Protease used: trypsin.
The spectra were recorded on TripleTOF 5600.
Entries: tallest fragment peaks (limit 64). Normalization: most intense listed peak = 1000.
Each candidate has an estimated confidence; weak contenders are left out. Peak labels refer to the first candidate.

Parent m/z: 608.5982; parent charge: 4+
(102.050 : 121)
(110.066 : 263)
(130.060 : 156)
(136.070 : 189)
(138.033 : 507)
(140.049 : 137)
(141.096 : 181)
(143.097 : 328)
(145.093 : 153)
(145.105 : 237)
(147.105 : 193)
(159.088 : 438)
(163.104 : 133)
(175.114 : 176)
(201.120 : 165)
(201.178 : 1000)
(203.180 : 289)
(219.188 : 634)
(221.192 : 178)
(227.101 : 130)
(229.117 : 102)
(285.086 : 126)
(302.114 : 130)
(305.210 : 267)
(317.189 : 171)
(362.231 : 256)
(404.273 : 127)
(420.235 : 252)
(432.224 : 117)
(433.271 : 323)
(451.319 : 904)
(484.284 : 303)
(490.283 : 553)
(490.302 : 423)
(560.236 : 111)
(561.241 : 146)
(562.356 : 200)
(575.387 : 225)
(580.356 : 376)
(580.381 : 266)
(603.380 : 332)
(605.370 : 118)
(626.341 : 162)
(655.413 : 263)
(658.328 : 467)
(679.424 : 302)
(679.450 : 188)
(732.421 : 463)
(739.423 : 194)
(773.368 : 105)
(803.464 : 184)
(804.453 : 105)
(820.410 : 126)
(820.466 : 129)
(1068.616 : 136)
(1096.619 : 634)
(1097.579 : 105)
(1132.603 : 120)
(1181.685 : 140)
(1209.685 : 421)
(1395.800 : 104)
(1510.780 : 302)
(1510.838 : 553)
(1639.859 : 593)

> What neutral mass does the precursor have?
With 1.00728 as the proton mass, (m/z − 1.00728) × 4 = 2430.364 Da.

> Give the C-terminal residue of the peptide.
Lysine, i.e. K.

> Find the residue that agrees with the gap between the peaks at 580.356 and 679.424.
The gap equals 99.068 and corresponds to valine (V), which has a residue mass of 99.068.

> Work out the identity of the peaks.
451.319 (y1), 580.356 (y2), 679.424 (y3), 420.235 (b1), 484.284 (b3^2), 1096.619 (b4), 1209.685 (b5), 1395.800 (b6), 1510.780 (b7), 1639.859 (b8), 820.410 (b8^2), 562.356 (y2-18), 1181.685 (a5), 159.088 (W immonium), 305.210 (tag ion)

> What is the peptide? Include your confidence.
{"[+304.2054]-DK[+304.2054]DEIWDEIVEK[+304.2054]": "99%"}

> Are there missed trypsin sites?
1; cleavage was missed after K2.